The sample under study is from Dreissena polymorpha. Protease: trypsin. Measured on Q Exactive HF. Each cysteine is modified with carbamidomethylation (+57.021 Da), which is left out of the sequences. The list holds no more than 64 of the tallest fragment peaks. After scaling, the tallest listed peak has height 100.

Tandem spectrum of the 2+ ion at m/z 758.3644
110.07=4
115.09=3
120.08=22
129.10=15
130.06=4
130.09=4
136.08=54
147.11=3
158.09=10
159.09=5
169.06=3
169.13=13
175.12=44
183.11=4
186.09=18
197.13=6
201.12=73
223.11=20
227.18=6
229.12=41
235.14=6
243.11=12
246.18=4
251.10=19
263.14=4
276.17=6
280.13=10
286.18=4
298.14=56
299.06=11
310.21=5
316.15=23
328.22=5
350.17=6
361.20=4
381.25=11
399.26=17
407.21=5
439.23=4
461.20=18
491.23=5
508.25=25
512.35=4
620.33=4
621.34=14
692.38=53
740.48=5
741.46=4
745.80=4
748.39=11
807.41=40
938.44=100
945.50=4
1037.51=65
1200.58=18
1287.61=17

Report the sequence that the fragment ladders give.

A neutral mass of 1514.714 Da follows from the precursor at m/z 758.3644 with charge 2+.

Stepping through the y ions from the C-terminus, beginning from water plus a proton (19.018):
y1 175.12: +156.10 = R
y2 276.17: +101.05 = T
y3 407.21: +131.04 = M
y4 508.25: +101.04 = T
y5 621.34: +113.09 = L/I
y6 692.38: +71.04 = A
y7 807.41: +115.03 = D
y8 938.44: +131.03 = M
y9 1037.51: +99.07 = V
y11 1287.61: +250.10 = a gap that fits S + Y (order open)
Subtracting the last y ion from MH+: 228.11 = a gap that fits D + L/I, or E + V, or M + P (order open)

b series, N-terminal end first, starting from the mass of a proton (1.007):
b2 229.12: +228.11 = a gap that fits D + L/I, or E + V, or M + P (order open)
b3 316.15: +87.03 = S

Between the cleavages of b 316.15 and y 1037.51, by the precursor mass: 163.07 = Y

Reading, N- to C-terminus: <gap 228.11>SYVMDALTMTR (unresolved stretches are given as masses). Read L as L or I.

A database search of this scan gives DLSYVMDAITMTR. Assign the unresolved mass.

The gap of 228.11 is DL, calculated 228.111.
The whole peptide comes to 1514.711 Da, against 1514.714 measured.

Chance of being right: 99%
Peak assignments: 938.44 = y_8, 201.12 = a_2, 1037.51 = y_9, 298.14 = b_3-H2O, 136.08 = Y immonium, 692.38 = y_6, 175.12 = y_1, 229.12 = b_2, 807.41 = y_7, 508.25 = y_4, 316.15 = b_3, 223.11 = internal SY-CO, 251.10 = internal SY, 461.20 = b_4-H2O, 1287.61 = y_11, 621.34 = y_5, 158.09 = y_1-NH3, 235.14 = internal YV-CO, 276.17 = y_2, 407.21 = y_3, 263.14 = internal YV, 286.18 = internal AIT